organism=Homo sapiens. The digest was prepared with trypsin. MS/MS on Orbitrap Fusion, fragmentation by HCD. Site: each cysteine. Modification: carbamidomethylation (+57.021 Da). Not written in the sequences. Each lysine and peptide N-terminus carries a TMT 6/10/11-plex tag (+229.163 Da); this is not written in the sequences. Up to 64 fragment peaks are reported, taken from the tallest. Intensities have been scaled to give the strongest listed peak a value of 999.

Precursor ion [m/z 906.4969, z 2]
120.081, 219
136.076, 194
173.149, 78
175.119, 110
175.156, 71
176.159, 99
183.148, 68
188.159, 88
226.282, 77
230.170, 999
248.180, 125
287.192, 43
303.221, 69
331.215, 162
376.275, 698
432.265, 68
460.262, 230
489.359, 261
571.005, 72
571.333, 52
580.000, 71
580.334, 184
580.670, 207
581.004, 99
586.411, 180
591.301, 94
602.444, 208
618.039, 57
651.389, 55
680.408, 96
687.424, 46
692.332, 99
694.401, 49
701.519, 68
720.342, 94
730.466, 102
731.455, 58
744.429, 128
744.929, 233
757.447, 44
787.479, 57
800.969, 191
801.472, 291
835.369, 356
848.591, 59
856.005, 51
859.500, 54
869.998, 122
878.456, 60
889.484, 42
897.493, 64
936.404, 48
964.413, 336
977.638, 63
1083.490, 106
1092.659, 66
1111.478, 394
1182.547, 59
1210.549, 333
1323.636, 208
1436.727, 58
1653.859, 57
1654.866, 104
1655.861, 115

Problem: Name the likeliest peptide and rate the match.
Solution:
1) TEMEN[+0.9840]EFVLIK: 99%

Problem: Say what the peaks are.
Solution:
| m/z | ion |
|---|---|
| 120.08 | imm(F) |
| 230.17 | tag ion |
| 303.22 | a1 |
| 331.22 | b1 |
| 376.28 | y1 |
| 432.27 | a2 |
| 460.26 | b2 |
| 489.36 | y2 |
| 591.30 | b3 |
| 602.44 | y3 |
| 701.52 | y4 |
| 720.34 | b4 |
| 835.37 | b5 |
| 848.59 | y5 |
| 897.49 | prec-H2O 2+ |
| 964.41 | b6 |
| 1083.49 | a7 |
| 1092.66 | y7 |
| 1111.48 | b7 |
| 1210.55 | b8 |
| 1323.64 | b9 |
| 1436.73 | b10 |

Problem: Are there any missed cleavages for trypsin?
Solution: There are none.

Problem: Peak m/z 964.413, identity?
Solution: The peak at m/z 964.413 is b6: the first 6 residues (TEMENE), charge 1+.

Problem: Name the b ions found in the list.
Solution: b1, b2, b3, b4, b5, b6, b7, b8, b9 and b10.

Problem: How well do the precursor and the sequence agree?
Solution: The calculated m/z is 906.4969, so the error is 0.0 ppm.